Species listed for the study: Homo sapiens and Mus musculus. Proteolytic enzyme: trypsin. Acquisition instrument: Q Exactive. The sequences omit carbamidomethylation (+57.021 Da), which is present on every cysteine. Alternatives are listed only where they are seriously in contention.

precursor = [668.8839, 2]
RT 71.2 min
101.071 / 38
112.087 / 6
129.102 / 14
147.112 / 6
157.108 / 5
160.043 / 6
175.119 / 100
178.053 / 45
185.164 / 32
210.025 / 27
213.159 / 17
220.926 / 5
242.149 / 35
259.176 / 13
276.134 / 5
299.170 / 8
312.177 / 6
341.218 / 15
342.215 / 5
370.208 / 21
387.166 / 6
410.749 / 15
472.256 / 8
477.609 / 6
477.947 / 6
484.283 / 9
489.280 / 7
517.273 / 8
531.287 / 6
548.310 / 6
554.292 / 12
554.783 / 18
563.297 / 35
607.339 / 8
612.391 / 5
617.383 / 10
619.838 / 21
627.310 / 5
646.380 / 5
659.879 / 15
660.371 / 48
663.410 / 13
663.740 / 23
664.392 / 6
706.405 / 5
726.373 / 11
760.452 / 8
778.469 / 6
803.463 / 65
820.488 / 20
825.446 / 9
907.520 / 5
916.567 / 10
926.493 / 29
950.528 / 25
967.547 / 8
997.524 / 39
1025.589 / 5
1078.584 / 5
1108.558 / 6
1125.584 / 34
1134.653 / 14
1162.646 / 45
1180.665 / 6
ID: AGLQFPVGRVHR
ID confidence: 0.90
Lower-ranked matches: none
Modified residues: none
Calculated mass: 1335.7524 Da
Error: +0.6 ppm
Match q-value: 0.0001
Precursor neutral mass: 1335.753 Da
What each peak is: 175.119 is y1 | 312.177 is y2 | 820.488 is y7 | 410.749 is y7^2+ | 484.283 is y8^2+ | 548.310 is y9^2+ | 242.149 is b3 | 370.208 is b4 | 517.273 is b5 | 1025.589 is b10 | 1162.646 is b11 | 157.108 is y1-H2O | 607.339 is y5-NH3 | 706.405 is y6-NH3 | 803.463 is y7-NH3 | 950.528 is y8-NH3 | 1078.584 is y9-NH3 | 101.071 is a2 | 342.215 is a4 | 489.280 is a5 | 1134.653 is a11 | 659.879 is precursor-H2O^2+ | 660.371 is precursor-NH3^2+ | 276.134 is internal-QF | 299.170 is internal-GLQ | 472.256 is internal-QFPV | 646.380 is internal-PVGRVH | 112.087 is Imm-R-NH3